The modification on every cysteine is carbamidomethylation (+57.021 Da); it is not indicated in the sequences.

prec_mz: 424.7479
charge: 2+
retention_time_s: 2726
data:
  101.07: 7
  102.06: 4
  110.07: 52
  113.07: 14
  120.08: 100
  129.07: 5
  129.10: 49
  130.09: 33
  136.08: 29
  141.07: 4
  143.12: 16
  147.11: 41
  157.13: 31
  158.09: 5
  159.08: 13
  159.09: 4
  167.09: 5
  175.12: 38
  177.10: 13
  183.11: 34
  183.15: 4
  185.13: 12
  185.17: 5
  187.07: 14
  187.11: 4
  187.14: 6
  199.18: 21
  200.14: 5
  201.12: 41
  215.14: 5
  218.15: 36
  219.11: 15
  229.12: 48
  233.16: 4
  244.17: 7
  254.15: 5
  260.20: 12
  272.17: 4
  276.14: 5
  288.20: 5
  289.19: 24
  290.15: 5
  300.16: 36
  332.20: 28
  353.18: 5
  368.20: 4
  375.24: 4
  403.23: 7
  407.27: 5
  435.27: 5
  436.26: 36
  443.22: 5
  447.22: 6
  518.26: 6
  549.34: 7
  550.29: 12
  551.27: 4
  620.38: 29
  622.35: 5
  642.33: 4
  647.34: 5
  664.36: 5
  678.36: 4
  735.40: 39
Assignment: LDALFAAK
Certainty: 99%
Other contenders: n/a
Modifications: none
Formula: C40H65N9O11
Calculated monoisotopic mass: 847.4804 Da
Precursor mass error: +1.1 ppm
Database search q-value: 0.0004
Observed mass: 847.481 Da
Order not fixed by the main ion series: none
What each peak is:
immonium F 120.08
y1-H2O 129.10
y1-NH3 130.09
y1 147.11
int. AL-CO 157.13
int. DA-CO 159.08
int. AL 185.13
int. DA 187.07
y2-H2O 200.14
a2 201.12
y2 218.15
int. FA 219.11
b2 229.12
y3 289.19
int. FAA 290.15
b3 300.16
int. ALF 332.20
int. ALFA 403.23
y4 436.26
int. DALF 447.22
y5 549.34
y6 620.38
y7 735.40

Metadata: Protein digestion was performed with trypsin. MS2 spectra: HCD, acquired on Q Exactive HF.